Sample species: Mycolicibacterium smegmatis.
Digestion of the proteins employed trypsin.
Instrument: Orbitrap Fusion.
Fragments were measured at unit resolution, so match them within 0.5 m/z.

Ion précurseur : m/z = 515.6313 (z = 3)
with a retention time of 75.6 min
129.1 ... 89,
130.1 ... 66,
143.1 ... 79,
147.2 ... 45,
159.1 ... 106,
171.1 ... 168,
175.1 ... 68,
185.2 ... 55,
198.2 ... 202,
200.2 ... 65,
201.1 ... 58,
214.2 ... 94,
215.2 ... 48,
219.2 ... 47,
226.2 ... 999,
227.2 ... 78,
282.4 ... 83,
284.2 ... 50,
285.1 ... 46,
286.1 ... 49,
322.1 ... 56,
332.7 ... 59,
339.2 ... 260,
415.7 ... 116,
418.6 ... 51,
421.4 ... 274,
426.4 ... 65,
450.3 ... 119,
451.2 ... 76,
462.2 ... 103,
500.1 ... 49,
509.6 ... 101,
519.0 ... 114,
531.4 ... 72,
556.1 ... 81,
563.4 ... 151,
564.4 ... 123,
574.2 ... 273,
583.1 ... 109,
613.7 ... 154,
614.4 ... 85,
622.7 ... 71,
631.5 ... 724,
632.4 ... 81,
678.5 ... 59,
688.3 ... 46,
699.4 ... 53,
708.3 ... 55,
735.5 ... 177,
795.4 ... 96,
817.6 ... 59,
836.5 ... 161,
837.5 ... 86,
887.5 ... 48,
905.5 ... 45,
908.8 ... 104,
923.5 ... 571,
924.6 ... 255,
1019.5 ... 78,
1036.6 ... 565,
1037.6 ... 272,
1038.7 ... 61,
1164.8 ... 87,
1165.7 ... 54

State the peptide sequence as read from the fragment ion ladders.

The precursor, m/z 515.6313 with charge state 3+, has neutral mass 1543.872 Da.

Reading the y ions from the C-terminus, with water plus a proton (19.018) as the start:
y1 147.2: +128.2 = K/Q
y3 450.3: +303.1 = a gap that may be F + R, or M(+15.99) + R (this step gives no order)
y4 563.4: +113.1 = L/I
y5 678.5: +115.1 = D
y6 735.5: +57.0 = G
y7 836.5: +101.0 = T
y8 923.5: +87.0 = S
y9 1036.6: +113.1 = L/I
y10 1164.8: +128.2 = K/Q
End of the y ladder to MH+: 380.1 = residues left unassigned

b ions: N-terminus first, starting mass one proton (1.007):
b2 171.1: +170.1 = a gap that may be A + V, or G + L/I (this step gives no order)
b3 284.2: +113.1 = L/I

The complement of y 1164.8 lies 96.9 from b 284.2: P

The steps fix <170.1>LP(K/Q)LSTGDL<303.1>(K/Q), where a mass stands for residues that they leave open. Any L could be I.

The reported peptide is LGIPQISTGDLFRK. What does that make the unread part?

- LG: calculated 170.106, observed 170.1
- FR: calculated 303.170, observed 303.1
Its calculated mass is 1543.872 Da, and the precursor gives 1543.872.

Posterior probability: 99%
What each peak is: {"y1-H2O": 129.1, "a2": 143.1, "y1": 147.2, "b2": 171.1, "y4++": 282.4, "b3": 284.2, "y2-NH3": 286.1, "y11+++": 421.4, "y3": 450.3, "y8++": 462.2, "parent-H2O+++": 509.6, "y9++": 519.0, "y4": 563.4, "y10++": 583.1, "y11++": 631.5, "y5": 678.5, "y6": 735.5, "y7": 836.5, "y7 isotope": 837.5, "y8-H2O": 905.5, "y8": 923.5, "y8 isotope": 924.6, "y9": 1036.6, "y9 isotope": 1037.6, "y10": 1164.8, "y10 isotope": 1165.7}